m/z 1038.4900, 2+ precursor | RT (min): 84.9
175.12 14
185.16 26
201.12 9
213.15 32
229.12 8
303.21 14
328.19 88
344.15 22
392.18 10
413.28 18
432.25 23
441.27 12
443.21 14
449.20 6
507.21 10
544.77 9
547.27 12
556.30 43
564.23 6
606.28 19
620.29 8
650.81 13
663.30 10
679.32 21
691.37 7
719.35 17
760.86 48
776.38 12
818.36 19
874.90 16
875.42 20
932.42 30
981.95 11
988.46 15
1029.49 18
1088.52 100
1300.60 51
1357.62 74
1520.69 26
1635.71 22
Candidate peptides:
1. IVDIDYGPDPDDTLDEKR, very high
Calculated monoisotopic mass: 2074.9695 Da
Precursor error: -1.9 ppm
Explained intensity: 78%
Bonds covered: 10 of 17
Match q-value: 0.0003
Residues the ladder does not order: P8-D9, P10-E16
Ions assigned: 1088.52 y9; 328.19 b3; 1357.62 y12; 1300.60 y11; 556.30 b5; 932.42 y16++; 185.16 a2; 1520.69 y13; 344.15 int DID; 1635.71 y14; 679.32 y12++; 818.36 y14++; 413.28 a4; 1029.49 precursor-H2O++; 874.90 y15++; 988.46 b9; 175.12 y1; 303.21 y2; 443.21 int VDID; 650.81 y11++; 776.38 b7; 441.27 b4; 981.95 y17++; 392.18 int IDY; 507.21 int DIDY; 544.77 y9++; 201.12 int DI-CO; 229.12 int DI; 449.20 int IDYG

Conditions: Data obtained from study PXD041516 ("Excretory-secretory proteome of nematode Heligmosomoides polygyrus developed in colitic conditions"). Source species: Heligmosomoides polygyrus bakeri. Conditions of this sample: material: excretory-secretory products; time: L4 stage (6 days post infection). Proteins were digested with trypsin. Acquisition was done on LTQ Orbitrap Elite.